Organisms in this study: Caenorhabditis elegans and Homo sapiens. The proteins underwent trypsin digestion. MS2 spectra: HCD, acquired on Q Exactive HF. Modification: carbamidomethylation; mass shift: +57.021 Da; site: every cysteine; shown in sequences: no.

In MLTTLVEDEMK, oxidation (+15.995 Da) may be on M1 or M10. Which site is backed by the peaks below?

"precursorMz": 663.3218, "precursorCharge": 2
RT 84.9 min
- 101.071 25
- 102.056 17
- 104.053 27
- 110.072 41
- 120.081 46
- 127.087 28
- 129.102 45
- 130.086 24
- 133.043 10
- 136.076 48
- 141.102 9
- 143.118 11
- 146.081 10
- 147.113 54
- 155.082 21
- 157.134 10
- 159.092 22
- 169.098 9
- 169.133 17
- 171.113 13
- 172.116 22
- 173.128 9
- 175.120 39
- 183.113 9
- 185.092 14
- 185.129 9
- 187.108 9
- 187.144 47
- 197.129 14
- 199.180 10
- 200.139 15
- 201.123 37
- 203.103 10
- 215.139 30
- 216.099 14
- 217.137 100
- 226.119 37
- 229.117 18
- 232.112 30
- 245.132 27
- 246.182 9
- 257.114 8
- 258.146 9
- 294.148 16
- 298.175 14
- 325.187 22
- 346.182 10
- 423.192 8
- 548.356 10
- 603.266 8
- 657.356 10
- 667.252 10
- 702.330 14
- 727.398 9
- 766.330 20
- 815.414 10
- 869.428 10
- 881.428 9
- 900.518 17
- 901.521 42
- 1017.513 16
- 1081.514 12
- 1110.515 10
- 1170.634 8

The modification is assigned to M10: MLTTLVEDEM[Oxidation]K. For b2 at 245.132, y2 at 294.148 and y6 at 766.330, M10 gives a match and placement on M1 gives none.

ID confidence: 0.99
Ions assigned:
| m/z | ion |
|---|---|
| 102.056 | E immonium |
| 104.053 | M immonium |
| 129.102 | y1-H2O |
| 130.086 | y1-NH3 |
| 147.113 | y1 |
| 217.137 | a2 |
| 245.132 | b2 |
| 294.148 | y2 |
| 346.182 | b3 |
| 423.192 | y3 |
| 603.266 | y5-CH4SO |
| 667.252 | y5 |
| 702.330 | y6-CH4SO |
| 766.330 | y6 |
| 815.414 | y7-CH4SO |
| 1017.513 | y9-CH4SO |
| 1081.514 | y9 |